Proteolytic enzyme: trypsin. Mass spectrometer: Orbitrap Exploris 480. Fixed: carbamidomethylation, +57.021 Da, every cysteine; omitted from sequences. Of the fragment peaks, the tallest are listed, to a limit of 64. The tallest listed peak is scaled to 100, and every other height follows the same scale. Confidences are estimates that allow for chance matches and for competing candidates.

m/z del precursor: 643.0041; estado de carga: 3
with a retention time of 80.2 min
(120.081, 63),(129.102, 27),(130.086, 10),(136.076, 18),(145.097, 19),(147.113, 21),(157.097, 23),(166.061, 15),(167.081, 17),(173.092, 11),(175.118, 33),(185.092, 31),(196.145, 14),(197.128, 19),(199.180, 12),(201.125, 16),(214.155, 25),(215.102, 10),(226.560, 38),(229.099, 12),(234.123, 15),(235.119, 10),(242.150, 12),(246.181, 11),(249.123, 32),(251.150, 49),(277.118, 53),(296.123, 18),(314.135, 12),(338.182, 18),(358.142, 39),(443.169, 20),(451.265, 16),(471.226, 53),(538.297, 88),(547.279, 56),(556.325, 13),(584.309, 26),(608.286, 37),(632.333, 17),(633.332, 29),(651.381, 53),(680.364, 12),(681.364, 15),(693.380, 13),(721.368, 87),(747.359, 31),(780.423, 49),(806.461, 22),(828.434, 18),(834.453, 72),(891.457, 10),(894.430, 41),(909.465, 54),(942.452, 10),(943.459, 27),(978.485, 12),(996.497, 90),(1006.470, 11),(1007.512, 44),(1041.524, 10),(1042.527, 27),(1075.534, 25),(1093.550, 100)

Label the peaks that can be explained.
175.118 = y1, 338.182 = y2, 451.265 = y3, 538.297 = y4, 651.381 = y5, 780.423 = y6, 909.465 = y7, 996.497 = y8, 1093.550 = y9, 547.279 = y9^2+, 251.150 = b2, 608.286 = b5, 721.368 = b6, 834.453 = b7, 891.457 = y7-H2O, 978.485 = y8-H2O, 1075.534 = y9-H2O, 806.461 = a7, 157.097 = internal-PS-CO, 167.081 = internal-PS-H2O, 185.092 = internal-PS, 201.125 = internal-IS, 229.099 = internal-PM, 235.119 = internal-HP, 296.123 = internal-PSE-H2O, 314.135 = internal-PSE, 358.142 = internal-PME, 471.226 = internal-PMEL, 584.309 = internal-PMELL, 681.364 = internal-PMELLP, 136.076 = Y immonium

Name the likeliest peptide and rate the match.
LHPMELLPSEEISLYR, firm